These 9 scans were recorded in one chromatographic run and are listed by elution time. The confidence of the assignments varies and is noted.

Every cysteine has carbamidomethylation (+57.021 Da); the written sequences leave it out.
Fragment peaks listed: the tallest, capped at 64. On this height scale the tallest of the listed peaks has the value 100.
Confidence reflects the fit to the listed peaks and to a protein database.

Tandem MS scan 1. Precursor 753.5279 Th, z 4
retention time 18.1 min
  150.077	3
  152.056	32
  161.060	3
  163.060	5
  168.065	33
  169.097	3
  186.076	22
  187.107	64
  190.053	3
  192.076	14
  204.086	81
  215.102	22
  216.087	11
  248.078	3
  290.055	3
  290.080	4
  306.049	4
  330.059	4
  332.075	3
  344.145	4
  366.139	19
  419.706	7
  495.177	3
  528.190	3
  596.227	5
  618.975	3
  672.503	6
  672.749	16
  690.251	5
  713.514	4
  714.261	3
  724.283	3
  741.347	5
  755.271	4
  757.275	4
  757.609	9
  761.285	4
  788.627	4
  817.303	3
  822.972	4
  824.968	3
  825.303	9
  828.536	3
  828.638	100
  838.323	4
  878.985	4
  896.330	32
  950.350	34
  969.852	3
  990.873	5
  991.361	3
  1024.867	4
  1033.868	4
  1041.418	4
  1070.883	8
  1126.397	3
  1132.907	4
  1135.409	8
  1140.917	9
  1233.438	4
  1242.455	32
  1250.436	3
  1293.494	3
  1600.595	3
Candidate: DVECGEGHFCHDN(HexNAc2Hex2)QTCCR
Est. probability: 0.90
Bond coverage: 8 of 17
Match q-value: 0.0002
Stretches of unproven order: D1-V2, C4-E6, G7-F9, C10-D12, C16-R18
Fragment matches: 168.07 -> ox HexNAc-2H2O, 186.08 -> ox HexNAc-H2O, 187.11 -> a2, 204.09 -> ox HexNAc, 215.10 -> b2, 290.08 -> internal EC, 344.15 -> b3, 366.14 -> ox HexHexNAc, 495.18 -> y3, 528.19 -> ox Hex2HexNAc, 596.23 -> y4, 672.50 -> Y2++++, 672.75 -> Y2++++ isotope, 690.25 -> b6, 724.28 -> y5, 828.64 -> Y1+++, 838.32 -> y6, 896.33 -> Y2+++, 950.35 -> Y3+++, 1024.87 -> y16-H2O++, 1033.87 -> y16++, 1140.92 -> Y0++, 1233.44 -> y9-NH3, 1242.46 -> Y1++, 1250.44 -> y9

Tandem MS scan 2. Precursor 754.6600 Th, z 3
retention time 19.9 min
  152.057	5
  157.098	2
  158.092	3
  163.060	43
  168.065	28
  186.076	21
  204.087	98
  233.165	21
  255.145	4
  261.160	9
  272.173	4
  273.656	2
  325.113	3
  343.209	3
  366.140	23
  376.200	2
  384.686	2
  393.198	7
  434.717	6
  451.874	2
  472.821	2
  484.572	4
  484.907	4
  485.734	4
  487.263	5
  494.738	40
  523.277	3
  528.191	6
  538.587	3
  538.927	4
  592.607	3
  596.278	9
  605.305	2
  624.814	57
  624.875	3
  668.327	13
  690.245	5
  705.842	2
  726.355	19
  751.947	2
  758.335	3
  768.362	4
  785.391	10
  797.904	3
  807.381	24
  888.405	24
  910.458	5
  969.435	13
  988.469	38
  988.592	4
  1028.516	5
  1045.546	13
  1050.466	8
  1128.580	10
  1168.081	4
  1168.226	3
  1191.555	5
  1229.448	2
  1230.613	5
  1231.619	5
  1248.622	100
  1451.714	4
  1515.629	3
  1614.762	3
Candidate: FLPSN(HexNAc2Hex5)GSAPR
Est. probability: 0.90
Bond coverage: 4 of 9
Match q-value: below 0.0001
Stretches of unproven order: F1-L2, P3-N5, G6-S7, P9-R10
Fragment matches: 158.09 -> y1-NH3, 168.07 -> ox HexNAc-2H2O, 186.08 -> ox HexNAc-H2O, 204.09 -> ox HexNAc, 233.17 -> a2, 255.15 -> y2-NH3, 261.16 -> b2, 272.17 -> y2, 343.21 -> y3, 366.14 -> ox HexHexNAc, 384.69 -> y8-NH3++, 393.20 -> y8++, 484.57 -> Y2+++, 484.91 -> Y2+++ isotope, 487.26 -> y5, 523.28 -> Y0++, 528.19 -> ox Hex2HexNAc, 538.59 -> Y3+++, 538.93 -> Y3+++ isotope, 592.61 -> Y4+++, 624.81 -> Y1++, 726.36 -> Y2++, 768.36 -> y8-NH3, 785.39 -> y8, 807.38 -> Y3++, 888.41 -> Y4++, 969.44 -> Y5++, 1045.55 -> Y0, 1248.62 -> Y1, 1451.71 -> Y2

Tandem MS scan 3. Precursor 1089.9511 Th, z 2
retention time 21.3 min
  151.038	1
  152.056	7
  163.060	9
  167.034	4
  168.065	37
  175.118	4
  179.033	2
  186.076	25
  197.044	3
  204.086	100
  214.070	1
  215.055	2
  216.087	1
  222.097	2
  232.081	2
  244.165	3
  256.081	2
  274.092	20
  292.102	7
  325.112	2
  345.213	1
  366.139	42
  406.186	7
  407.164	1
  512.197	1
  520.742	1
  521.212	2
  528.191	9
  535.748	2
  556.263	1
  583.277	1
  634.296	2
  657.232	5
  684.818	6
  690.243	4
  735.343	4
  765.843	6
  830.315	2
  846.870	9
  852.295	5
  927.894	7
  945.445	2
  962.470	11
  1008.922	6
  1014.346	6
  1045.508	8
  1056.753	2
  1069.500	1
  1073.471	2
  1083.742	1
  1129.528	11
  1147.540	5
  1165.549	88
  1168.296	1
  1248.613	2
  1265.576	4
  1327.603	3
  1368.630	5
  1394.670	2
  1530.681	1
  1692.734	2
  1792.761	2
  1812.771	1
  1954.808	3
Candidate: NITLDCAR with an N-glycan of about 1216 Da, composition not settled
Est. probability: 0.90
Fragment matches: 168.07 -> ox HexNAc-2H2O, 175.12 -> y1, 186.08 -> ox HexNAc-H2O, 204.09 -> ox HexNAc, 366.14 -> ox HexHexNAc, 406.19 -> y3, 521.21 -> y4, 528.19 -> ox Hex2HexNAc, 583.28 -> Y1++, 634.30 -> y5, 684.82 -> Y2++, 735.34 -> y6, 765.84 -> Y3++, 846.87 -> Y4++, 927.89 -> Y5++, 962.47 -> Y0, 1165.55 -> Y1, 1368.63 -> Y2, 1530.68 -> Y3, 1692.73 -> Y4

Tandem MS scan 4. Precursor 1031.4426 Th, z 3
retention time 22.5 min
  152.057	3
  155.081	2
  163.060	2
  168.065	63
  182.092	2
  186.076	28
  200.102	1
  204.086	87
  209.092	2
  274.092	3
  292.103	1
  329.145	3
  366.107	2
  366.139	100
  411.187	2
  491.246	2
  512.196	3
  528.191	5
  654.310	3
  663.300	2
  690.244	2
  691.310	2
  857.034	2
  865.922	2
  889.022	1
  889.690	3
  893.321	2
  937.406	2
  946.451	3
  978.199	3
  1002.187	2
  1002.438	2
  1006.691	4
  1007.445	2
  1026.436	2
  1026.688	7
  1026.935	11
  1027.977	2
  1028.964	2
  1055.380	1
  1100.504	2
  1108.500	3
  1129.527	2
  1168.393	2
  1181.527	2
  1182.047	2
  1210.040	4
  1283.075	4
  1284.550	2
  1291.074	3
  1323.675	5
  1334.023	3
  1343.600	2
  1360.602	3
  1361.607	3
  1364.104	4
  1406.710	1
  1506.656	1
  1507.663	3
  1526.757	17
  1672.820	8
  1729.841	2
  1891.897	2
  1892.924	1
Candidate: IVNETLYENTK with an N-glycan of about 1769 Da, composition not settled
Est. probability: 0.90
Fragment matches: 168.07 -> ox HexNAc-2H2O, 186.08 -> ox HexNAc-H2O, 204.09 -> ox HexNAc, 366.14 -> ox HexHexNAc, 491.25 -> y4, 512.20 -> ox HexHexNAcFuc, 528.19 -> ox Hex2HexNAc, 654.31 -> y5, 946.45 -> Y3++, 1108.50 -> Y5++, 1323.68 -> Y0, 1526.76 -> Y1, 1672.82 -> Y1+Fuc, 1729.84 -> Y2, 1891.90 -> Y3

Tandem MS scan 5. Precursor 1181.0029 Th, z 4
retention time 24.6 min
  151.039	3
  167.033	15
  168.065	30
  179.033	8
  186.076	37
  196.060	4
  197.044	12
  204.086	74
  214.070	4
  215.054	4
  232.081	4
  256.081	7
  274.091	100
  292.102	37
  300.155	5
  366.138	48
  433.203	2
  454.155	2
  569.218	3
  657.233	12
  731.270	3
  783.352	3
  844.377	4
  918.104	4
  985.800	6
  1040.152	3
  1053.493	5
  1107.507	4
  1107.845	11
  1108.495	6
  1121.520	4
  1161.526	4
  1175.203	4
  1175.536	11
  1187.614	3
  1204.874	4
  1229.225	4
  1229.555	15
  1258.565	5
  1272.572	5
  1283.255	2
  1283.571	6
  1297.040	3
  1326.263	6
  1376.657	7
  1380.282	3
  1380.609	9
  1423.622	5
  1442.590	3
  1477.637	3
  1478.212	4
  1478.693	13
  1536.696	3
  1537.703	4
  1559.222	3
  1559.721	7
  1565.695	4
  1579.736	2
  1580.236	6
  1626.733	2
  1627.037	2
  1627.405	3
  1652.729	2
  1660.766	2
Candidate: unidentified

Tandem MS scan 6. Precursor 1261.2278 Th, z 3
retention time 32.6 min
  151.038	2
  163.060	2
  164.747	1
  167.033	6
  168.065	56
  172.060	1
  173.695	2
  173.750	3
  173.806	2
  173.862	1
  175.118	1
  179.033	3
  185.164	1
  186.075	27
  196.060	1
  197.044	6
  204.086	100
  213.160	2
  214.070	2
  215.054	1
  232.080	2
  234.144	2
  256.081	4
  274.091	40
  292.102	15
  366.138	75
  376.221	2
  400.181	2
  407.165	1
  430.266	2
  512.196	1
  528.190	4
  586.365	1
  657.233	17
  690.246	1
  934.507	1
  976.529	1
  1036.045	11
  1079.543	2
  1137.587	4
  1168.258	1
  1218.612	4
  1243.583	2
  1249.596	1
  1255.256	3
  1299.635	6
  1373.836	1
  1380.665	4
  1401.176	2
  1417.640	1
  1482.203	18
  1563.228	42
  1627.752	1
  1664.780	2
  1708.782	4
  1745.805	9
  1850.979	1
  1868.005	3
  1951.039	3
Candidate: VLYLAAYNCTLRPVSK with an N-glycan of about 1914 Da, composition not settled
Est. probability: 0.90
Fragment matches: 168.07 -> ox HexNAc-2H2O, 185.16 -> a2, 186.08 -> ox HexNAc-H2O, 204.09 -> ox HexNAc, 213.16 -> b2, 234.14 -> y2, 274.09 -> ox NeuAc-H2O, 292.10 -> ox NeuAc, 366.14 -> ox HexHexNAc, 376.22 -> b3, 430.27 -> y4, 528.19 -> ox Hex2HexNAc, 586.37 -> y5, 657.23 -> ox HexHexNAcNeuAc, 934.51 -> Y0++, 1036.05 -> Y1++, 1137.59 -> Y2++, 1218.61 -> Y3++, 1299.64 -> Y4++, 1380.67 -> Y5++, 1868.01 -> Y0

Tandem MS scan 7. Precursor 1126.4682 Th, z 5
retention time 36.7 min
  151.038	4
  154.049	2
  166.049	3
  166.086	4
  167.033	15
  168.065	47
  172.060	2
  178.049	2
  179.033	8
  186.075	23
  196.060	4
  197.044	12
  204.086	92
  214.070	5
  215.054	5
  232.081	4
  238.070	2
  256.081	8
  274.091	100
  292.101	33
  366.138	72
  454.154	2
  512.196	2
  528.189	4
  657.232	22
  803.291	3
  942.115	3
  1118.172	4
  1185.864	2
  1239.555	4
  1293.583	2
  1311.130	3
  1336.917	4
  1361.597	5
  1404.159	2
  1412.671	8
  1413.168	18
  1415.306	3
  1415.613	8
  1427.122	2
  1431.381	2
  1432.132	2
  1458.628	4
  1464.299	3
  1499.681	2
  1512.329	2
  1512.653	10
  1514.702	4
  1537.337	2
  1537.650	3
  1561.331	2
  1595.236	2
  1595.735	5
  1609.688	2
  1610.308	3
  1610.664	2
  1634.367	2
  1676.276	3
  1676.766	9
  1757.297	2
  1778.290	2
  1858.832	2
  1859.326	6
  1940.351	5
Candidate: none found

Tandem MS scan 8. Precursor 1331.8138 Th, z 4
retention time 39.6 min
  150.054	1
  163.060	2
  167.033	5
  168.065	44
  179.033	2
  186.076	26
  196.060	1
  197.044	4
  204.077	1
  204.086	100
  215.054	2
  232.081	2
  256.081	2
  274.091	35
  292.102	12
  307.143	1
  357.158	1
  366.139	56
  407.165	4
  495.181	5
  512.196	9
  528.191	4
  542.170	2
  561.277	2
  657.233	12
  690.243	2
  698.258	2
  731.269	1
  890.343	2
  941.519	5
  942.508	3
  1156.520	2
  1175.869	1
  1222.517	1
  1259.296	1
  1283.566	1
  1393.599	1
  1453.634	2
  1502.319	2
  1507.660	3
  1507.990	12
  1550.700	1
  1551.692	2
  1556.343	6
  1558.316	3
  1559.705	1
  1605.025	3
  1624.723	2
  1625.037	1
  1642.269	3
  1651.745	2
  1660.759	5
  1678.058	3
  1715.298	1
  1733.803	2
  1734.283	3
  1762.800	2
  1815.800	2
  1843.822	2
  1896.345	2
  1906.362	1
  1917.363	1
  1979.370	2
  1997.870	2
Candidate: no peptide assigned

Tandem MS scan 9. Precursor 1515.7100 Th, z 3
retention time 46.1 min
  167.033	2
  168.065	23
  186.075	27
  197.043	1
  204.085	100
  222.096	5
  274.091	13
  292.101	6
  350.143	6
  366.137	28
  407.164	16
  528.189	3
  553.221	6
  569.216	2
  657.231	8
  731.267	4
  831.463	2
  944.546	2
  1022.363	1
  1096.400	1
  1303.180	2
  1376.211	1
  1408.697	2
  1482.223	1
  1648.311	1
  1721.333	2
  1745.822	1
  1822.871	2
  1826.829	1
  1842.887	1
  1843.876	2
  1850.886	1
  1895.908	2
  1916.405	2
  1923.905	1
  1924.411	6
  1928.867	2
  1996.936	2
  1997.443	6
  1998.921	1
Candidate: unidentified

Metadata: Proteins digested either in solution (ISD) or by protein aggregation capture (PAC); optional plasma pretreatments coded SMSC and RPR; LC-MS/MS proteomics. Enzyme used for proteolysis: trypsin. How were the ions fragmented? By HCD.